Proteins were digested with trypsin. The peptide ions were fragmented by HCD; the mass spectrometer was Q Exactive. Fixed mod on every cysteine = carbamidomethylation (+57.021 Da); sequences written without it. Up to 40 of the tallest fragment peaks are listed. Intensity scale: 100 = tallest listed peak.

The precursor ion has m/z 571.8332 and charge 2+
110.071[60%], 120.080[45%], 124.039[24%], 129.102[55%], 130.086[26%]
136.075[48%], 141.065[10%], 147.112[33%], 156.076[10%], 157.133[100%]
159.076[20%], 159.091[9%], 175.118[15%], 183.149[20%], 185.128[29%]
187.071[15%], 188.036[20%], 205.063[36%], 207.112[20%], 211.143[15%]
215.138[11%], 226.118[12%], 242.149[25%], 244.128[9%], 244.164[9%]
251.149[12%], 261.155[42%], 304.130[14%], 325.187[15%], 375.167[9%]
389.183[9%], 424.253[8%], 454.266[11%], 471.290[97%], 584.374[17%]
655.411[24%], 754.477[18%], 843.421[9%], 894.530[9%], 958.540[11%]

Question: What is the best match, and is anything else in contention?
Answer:
* AIGM[Oxidation]VALPLNK [0.99]

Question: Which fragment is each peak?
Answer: 157.13 (a2); 471.29 (y4); 129.10 (y1-H2O); 261.16 (y2); 205.06 (int. GM[Oxidation]); 147.11 (y1); 185.13 (b2); 130.09 (y1-NH3); 242.15 (b3); 655.41 (y6); 183.15 (int. LP-CO); 754.48 (y7); 584.37 (y5); 211.14 (int. LP); 325.19 (b4-CH4SO); 304.13 (int. GM[Oxidation]V); 454.27 (y4-NH3); 958.54 (y9); 375.17 (int. GM[Oxidation]VA); 244.13 (y2-NH3); 389.18 (b4); 424.25 (b5-CH4SO)

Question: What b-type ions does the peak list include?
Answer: b2, b3 and b4.

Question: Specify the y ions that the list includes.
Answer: y1, y2, y4, y5, y6, y7 and y9.